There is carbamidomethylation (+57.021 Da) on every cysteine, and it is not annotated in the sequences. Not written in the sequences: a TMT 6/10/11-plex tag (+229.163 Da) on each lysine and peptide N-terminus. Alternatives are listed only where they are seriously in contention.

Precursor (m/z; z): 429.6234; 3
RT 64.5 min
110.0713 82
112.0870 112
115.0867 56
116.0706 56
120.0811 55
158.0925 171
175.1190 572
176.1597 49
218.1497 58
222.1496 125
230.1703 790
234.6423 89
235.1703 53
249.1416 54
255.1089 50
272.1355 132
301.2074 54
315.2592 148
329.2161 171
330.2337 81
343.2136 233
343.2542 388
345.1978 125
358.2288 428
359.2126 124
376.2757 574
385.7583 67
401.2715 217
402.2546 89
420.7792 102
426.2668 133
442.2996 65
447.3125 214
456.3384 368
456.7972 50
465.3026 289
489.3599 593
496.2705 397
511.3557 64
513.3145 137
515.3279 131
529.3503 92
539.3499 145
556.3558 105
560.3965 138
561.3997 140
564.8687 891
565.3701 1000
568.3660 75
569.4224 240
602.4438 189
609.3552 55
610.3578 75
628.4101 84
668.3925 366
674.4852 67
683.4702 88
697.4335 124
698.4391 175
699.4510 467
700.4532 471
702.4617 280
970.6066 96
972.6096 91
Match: GRLEILK - near certain, 98%
Elemental formula: C53[13C]8H109N13[15N]2O14 | Mass error: -0.3 ppm | Intensity explained: 25% | Backbone bonds with an ion: 4 of 6 | Taxon: Synechococcus elongatus | Residues the ladder does not order: G1-R2, L3-E4
Marked peaks:
112.0870  R-NH3 immonium
222.1496  b2++
230.1703  tag ion
343.2136  b4++
376.2757  y1
426.2668  b2-NH3
489.3599  y2
539.3499  b3-NH3
602.4438  y3
668.3925  b4-NH3

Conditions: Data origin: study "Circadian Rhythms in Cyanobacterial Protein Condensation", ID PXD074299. The sample analysed here came from Synechococcus elongatus PCC 7942 = FACHB-805. For digestion, trypsin was used. Acquired on Orbitrap Fusion Lumos with HCD.